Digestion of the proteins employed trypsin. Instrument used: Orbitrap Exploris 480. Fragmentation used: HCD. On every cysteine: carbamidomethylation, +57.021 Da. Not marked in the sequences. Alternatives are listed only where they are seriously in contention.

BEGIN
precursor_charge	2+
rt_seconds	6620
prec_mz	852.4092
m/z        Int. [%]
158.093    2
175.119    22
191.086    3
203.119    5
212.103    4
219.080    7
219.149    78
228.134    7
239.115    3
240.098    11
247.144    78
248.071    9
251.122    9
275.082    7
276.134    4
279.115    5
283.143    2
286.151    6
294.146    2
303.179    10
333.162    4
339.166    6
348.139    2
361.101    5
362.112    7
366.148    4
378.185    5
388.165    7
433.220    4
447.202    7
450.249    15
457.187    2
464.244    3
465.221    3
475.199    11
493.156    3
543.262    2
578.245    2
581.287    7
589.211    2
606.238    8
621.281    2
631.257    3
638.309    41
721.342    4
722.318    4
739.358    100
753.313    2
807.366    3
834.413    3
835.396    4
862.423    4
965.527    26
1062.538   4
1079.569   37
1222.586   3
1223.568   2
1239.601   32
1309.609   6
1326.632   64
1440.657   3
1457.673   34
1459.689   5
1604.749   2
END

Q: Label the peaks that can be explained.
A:
158.093	y1-NH3
175.119	y1
191.086	internal-MS-CO
219.080	internal-MS
219.149	a2
228.134	internal-NL
247.144	b2
248.071	internal-SC
251.122	internal-FM-CO
275.082	internal-CN
276.134	internal-FQ
279.115	internal-FM
286.151	y2-NH3
303.179	y2
348.139	internal-FMS-H2O
362.112	internal-SCN
366.148	internal-FMS
378.185	b3
388.165	internal-CNL
433.220	y3-NH3
450.249	y3
465.221	b4
475.199	internal-SCNL
493.156	internal-MSCN
581.287	y4
621.281	y5-NH3
638.309	y5
721.342	y6-H2O
739.358	y6
965.527	y8
1062.538	y9-NH3
1079.569	y9
1239.601	y10
1309.609	y11-NH3
1326.632	y11
1440.657	y12-NH3
1457.673	y12
1604.749	y13

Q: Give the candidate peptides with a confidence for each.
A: VFMSCNLITGMFQR [99%]